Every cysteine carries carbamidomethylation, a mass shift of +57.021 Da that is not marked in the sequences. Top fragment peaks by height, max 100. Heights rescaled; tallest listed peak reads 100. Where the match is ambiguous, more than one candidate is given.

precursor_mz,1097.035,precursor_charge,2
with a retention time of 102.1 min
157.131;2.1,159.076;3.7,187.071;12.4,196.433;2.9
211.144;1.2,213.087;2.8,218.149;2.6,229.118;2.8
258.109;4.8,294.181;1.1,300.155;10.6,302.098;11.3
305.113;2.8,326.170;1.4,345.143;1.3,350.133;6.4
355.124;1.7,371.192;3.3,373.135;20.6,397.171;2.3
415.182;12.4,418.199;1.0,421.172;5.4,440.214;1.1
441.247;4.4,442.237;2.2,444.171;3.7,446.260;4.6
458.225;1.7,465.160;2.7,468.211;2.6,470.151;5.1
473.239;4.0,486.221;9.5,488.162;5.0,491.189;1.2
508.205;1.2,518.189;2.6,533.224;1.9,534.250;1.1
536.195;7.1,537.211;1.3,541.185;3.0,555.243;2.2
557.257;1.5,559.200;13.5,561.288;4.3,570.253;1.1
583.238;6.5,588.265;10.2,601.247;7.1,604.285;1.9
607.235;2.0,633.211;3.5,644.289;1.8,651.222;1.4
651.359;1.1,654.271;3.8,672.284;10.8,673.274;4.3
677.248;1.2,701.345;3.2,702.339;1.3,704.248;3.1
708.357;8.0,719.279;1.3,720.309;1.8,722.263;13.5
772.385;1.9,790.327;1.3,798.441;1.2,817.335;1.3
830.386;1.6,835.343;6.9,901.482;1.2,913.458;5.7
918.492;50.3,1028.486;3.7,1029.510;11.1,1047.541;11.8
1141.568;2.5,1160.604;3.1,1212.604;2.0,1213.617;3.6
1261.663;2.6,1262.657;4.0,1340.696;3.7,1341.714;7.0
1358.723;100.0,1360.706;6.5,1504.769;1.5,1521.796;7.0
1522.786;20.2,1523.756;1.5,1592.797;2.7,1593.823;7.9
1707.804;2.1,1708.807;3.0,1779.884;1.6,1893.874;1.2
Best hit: DAIDADAYPTLEPLFDDIAK, 0.99
PTMs: none
Chemical formula: C99H149N21O35
Backbone bonds with an ion: 14 of 19
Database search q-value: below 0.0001
From protein: Cobalamin-independent methionine synthase MetE C-terminal/archaeal domain-containing protein (SMACR_06023, A0A8S8ZCZ2)
Species: Sordaria macrospora
Measured neutral mass: 2192.055 Da
Stretches of unproven order: D1-A2, T10-L11, P13-L14, D17-I18, A19-K20
Identified fragments: 159.08: a2, 187.07: b2, 211.14: int. PL, 218.15: y2, 229.12: int. ID, 258.11: int. ADA, 300.16: b3, 302.10: int. DAD, 350.13: int. DAY, 371.19: int. AIDA, 373.14: int. DADA, 397.17: b4-H2O, 415.18: b4, 421.17: int. ADAY, 446.26: y4, 458.23: a5, 468.21: b5-H2O, 473.24: int. PLFD, 486.22: b5, 561.29: y5, 583.24: b6-H2O, 588.27: int. PLFDD, 601.25: b6, 644.29: a7, 654.27: b7-H2O, 672.28: b7, 701.35: int. PLFDDI, 708.36: y6, 817.34: b8-H2O, 835.34: b8, 918.49: y8, 1047.54: y9, 1261.66: y11, 1340.70: y12-H2O, 1358.72: y12, 1504.77: y13-NH3, 1521.80: y13

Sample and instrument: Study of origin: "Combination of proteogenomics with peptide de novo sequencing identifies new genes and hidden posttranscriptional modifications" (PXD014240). The specimen is from Sordaria macrospora. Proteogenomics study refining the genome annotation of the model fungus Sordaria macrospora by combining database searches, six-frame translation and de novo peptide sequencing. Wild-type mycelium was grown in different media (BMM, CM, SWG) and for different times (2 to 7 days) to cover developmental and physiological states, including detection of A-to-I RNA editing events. Conditions of this sample: strain: R19027 (wild type); genotype: wild type; genome: PRJNA391581; material: mycelium; time: 7 days; medium: BMM liquid medium; method: trypsin digestion, pH 8. For digestion, trypsin was used.